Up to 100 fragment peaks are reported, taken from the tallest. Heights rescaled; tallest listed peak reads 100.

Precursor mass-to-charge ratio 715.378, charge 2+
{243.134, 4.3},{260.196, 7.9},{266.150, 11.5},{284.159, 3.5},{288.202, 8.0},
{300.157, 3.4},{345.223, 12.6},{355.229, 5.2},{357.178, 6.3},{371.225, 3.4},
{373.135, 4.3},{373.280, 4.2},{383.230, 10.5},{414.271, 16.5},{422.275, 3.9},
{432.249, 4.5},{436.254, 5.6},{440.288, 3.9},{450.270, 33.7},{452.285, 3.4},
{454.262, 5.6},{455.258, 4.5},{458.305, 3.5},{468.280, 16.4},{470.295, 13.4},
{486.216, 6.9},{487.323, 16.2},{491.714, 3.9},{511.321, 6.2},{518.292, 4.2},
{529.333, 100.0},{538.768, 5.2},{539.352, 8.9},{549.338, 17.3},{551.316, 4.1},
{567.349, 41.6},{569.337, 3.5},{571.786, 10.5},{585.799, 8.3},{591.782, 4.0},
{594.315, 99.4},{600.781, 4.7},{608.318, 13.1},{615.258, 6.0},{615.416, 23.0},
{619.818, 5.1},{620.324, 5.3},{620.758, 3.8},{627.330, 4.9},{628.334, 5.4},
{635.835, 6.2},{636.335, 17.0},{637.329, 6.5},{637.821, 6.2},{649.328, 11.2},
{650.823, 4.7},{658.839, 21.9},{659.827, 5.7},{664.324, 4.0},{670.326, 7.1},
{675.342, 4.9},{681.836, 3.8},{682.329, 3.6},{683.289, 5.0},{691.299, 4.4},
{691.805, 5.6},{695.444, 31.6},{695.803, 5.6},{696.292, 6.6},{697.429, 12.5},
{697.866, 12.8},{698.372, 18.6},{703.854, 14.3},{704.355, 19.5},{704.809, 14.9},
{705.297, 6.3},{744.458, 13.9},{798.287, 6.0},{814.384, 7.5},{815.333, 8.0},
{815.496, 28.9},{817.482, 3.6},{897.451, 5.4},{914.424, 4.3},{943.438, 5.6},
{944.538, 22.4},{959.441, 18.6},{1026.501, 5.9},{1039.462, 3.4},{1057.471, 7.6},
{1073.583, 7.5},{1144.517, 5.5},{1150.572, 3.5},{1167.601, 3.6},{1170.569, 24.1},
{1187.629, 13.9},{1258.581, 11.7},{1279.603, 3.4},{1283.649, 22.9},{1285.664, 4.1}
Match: IENEEAQ[Deamidated]KNILK [0.99]
Modified residues: deamidation on Q7
Calculated mass: 1428.7460 Da
Share of listed intensity explained: 34%
Bonds covered: 11 of 11
Precursor neutral mass: 1428.741 Da
Interpreted peaks: b2 243.134 | y2 260.196 | b3 357.178 | internal ENE 373.135 | y3 373.280 | y4-17 470.295 | b4 486.216 | y4 487.323 | y10-17^2 585.799 | y10^2 594.315 | b5 615.258 | y5 615.416 | y11^2 658.839 | y6 744.458 | b7 815.333 | y7 815.496 | b8 943.438 | y8 944.538 | b9-18 1039.462 | b9 1057.471 | y9 1073.583 | b10 1170.569 | y10 1187.629 | b11 1283.649

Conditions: Protein cleavage by trypsin. Acquisition: CID on LTQ Orbitrap Velos.